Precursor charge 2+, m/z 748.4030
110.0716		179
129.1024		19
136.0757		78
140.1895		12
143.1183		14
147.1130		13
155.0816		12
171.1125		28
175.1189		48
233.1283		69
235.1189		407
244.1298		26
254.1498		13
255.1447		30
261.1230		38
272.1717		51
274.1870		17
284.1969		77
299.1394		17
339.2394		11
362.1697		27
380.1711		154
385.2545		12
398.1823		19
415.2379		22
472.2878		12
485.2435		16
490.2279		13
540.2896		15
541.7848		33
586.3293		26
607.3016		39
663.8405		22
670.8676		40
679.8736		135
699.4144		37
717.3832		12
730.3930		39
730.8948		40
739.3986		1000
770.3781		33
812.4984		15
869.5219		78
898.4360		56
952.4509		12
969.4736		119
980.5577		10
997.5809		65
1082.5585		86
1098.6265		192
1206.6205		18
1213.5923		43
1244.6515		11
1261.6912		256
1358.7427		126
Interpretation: HPYTQGLLNSLPR
Estimated probability: 99%
Also possible: none close
Mods: none
Elemental formula: C67H106N20O19
Error: -1.9 ppm
Explained intensity: 79%
Backbone bonds with an ion: 12 of 12
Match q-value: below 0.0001
Source protein: ABC transporter related protein (Pden_1251, A1B1G2)
Protein's organism: Paracoccus denitrificans
Neutral mass: 1494.791 Da
Peak assignments:
110.0716  immonium H
136.0757  immonium Y
175.1189  y1
233.1283  int. PY-CO
235.1189  b2
255.1447  y2-NH3
261.1230  int. PY
272.1717  y2
362.1697  int. PYT
380.1711  b3-H2O
385.2545  y3
398.1823  b3
472.2878  y4
490.2279  int. PYTQ
586.3293  y5
670.8676  y12-H2O(2+)
679.8736  y12(2+)
699.4144  y6
739.3986  prec-H2O(2+)
812.4984  y7
869.5219  y8
980.5577  y9-NH3
997.5809  y9
1098.6265  y10
1206.6205  b11-H2O
1261.6912  y11
1358.7427  y12
Probably co-isolated: GLLMLAQTEHEVR [z=2] - b2 171.1125, y2 274.1870, b3 284.1969, b4 415.2379, y4 540.2896, y6 770.3781, y7 898.4360, y8 969.4736, y9 1082.5585, y10 1213.5923

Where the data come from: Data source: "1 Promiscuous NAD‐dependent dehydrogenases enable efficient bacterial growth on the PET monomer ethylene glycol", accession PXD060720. Material from Paracoccus denitrificans SD1 was analysed. Conditions of this sample: material: cells. Proteins were cut into peptides with trypsin. Mass spectrometer: Orbitrap Exploris 480. Fragmentation method: HCD.